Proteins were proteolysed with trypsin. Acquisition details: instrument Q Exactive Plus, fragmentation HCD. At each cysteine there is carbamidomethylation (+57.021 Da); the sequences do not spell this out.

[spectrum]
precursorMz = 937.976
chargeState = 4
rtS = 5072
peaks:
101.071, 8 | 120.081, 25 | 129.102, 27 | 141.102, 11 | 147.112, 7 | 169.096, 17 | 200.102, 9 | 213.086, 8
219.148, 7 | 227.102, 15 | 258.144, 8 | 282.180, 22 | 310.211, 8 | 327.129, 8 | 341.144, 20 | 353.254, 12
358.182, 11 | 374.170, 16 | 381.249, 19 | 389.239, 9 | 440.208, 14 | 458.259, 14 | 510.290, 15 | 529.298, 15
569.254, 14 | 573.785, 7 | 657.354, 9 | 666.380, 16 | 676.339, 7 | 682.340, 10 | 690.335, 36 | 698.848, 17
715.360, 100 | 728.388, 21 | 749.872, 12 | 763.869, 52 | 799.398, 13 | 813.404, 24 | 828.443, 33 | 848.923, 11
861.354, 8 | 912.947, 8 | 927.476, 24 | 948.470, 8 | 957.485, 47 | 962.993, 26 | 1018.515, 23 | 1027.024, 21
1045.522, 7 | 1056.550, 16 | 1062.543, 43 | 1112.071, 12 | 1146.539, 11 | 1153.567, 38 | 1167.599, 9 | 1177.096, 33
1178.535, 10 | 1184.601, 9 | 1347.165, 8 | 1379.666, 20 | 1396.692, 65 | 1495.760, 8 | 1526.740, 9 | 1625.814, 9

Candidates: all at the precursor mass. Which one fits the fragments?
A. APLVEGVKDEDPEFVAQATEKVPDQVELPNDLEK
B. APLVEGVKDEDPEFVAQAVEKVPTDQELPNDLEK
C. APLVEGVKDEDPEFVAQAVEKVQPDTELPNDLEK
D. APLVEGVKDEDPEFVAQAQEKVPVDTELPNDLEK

It's A: APLVEGVKDEDPEFVAQATEKVPDQVELPNDLEK.

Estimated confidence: 95%
Fragment ions:
* 715.36 = y6
* 1396.69 = y12
* 763.87 = b14++
* 957.49 = y8
* 1062.54 = y19++
* 1153.57 = b11
* 690.34 = b13++
* 1177.10 = b22++
* 828.44 = y7
* 129.10 = y1-H2O
* 962.99 = y17++
* 120.08 = Imm-F
* 813.40 = b15++
* 927.48 = y16++
* 1018.52 = y18-NH3++
* 282.18 = b3
* 1027.02 = y18++
* 1379.67 = b13
* 341.14 = int PDQ
* 381.25 = b4
* 698.85 = y12++
* 169.10 = b2
* 666.38 = b7
* 374.17 = int PEF
* 1056.55 = y9
* 510.29 = b5
* 227.10 = int PE
* 569.25 = int PDQVE
* 458.26 = int TEKV
* 1112.07 = y20++
* 353.25 = a4
* 358.18 = y6++
* 141.10 = a2
* 848.92 = b16++
* 682.34 = int PDQVEL
* 200.10 = int AQ
* 1526.74 = b14
* 389.24 = y3
* 1625.81 = b15
* 327.13 = int PND
* 1495.76 = y13
* 213.09 = int DP
* 101.07 = Imm-Q
* 948.47 = b18++
* 1347.17 = b25++
* 310.21 = int PLV
* 258.14 = y2-H2O
* 912.95 = b17++
* 147.11 = y1